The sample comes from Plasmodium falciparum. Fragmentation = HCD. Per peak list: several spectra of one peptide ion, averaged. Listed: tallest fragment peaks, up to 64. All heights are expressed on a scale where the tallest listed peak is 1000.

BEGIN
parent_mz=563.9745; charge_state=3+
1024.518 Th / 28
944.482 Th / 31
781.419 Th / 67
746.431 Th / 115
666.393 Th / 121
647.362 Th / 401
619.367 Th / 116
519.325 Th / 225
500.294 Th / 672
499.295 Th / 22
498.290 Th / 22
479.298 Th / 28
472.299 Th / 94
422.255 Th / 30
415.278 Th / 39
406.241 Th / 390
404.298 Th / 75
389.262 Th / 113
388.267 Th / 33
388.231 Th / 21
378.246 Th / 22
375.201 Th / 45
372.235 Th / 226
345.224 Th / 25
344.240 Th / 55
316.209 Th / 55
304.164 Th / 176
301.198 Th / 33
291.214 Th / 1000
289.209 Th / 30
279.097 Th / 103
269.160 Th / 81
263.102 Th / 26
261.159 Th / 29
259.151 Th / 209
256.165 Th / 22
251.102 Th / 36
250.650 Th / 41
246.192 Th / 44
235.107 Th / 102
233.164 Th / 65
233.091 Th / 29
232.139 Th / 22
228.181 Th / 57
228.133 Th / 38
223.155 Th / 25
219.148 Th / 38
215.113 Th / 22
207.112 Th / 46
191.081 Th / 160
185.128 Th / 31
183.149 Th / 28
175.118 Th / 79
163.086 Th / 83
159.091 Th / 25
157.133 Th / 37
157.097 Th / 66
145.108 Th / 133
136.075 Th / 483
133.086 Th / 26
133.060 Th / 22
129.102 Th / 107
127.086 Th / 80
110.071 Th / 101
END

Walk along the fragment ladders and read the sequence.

At charge 3+, a precursor m/z of 563.9745 gives a neutral mass of 1688.902 Da.

y ions in order from the C-terminus, measured from water plus a proton (19.018):
y1 291.214: +272.196 = K(+144.10)
y2 406.241: +115.027 = D
y3 519.325: +113.084 = L/I
y4 666.393: +147.068 = F
y5 781.419: +115.026 = D
y6 944.482: +163.063 = Y
What remains between the final y ion and the whole peptide (MH+)? 745.43 = a stretch of undetermined residues

Reading the b ions from the N-terminus, with a proton (1.007) as the start:
b1 259.151: +258.144 = N with the terminal +144.10
b2 372.235: +113.084 = L/I
b3 500.294: +128.059 = Q
b4 647.362: +147.068 = F
b5 746.431: +99.069 = V
b7 1024.518: +278.087 = tentatively D + Y, or M + M(+15.99), order unknown

The match is the peptide (+144.10)-NIQFVYDFLDK(+144.10). Its calculated mass is 1688.902 Da. The mass differences alone cannot distinguish L from I.

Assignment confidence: 99%
Annotated peaks:
136.075 → immonium Y
145.108 → intact tag
233.164 → int. FL-CO
235.107 → int. DF-CO
251.102 → int. YD-CO
259.151 → b1
261.159 → int. FL
263.102 → int. DF
279.097 → int. YD
291.214 → y1
344.240 → a2
372.235 → b2
375.201 → int. QFV
388.231 → y2-H2O
406.241 → y2
472.299 → a3
500.294 → b3
519.325 → y3
619.367 → a4
647.362 → b4
666.393 → y4
746.431 → b5
781.419 → y5
944.482 → y6
1024.518 → b7